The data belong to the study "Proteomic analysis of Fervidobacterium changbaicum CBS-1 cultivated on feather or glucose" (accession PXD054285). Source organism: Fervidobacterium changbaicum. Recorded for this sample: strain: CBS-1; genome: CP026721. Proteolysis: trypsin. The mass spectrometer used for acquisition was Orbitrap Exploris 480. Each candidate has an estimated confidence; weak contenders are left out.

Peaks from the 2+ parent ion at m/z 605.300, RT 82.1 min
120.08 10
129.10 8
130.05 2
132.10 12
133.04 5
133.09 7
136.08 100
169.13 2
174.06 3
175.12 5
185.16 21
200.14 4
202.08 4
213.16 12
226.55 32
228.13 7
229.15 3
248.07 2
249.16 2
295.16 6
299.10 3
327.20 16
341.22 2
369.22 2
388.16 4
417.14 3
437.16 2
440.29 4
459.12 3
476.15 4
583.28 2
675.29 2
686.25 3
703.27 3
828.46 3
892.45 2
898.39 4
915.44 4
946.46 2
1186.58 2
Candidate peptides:
#1 VLNLC[Carbamidomethyl]SNNYL 99%
Bond coverage: 5 of 9 | Protein: 8-amino-7-ketopelargonate synthase (CBS1_05690, A0ABX5QS44) | Location: 41-50 | Protein's organism: Fervidobacterium changbaicum | Cleavage: one end was not made by the enzyme | Residues whose order the peaks leave open: V1-L2, C5-N8
Ion assignments:
* 132.10 = y1
* 133.04 = imm. C(cam)
* 136.08 = imm. Y
* 185.16 = a2
* 200.14 = internal LN-CO
* 202.08 = internal SN
* 213.16 = b2
* 228.13 = internal LN
* 248.07 = internal C[Carbamidomethyl]S
* 295.16 = y2
* 327.20 = b3
* 341.22 = internal LNL
* 388.16 = internal NLC[Carbamidomethyl]
* 440.29 = b4
* 476.15 = internal C[Carbamidomethyl]SNN
* 915.44 = b8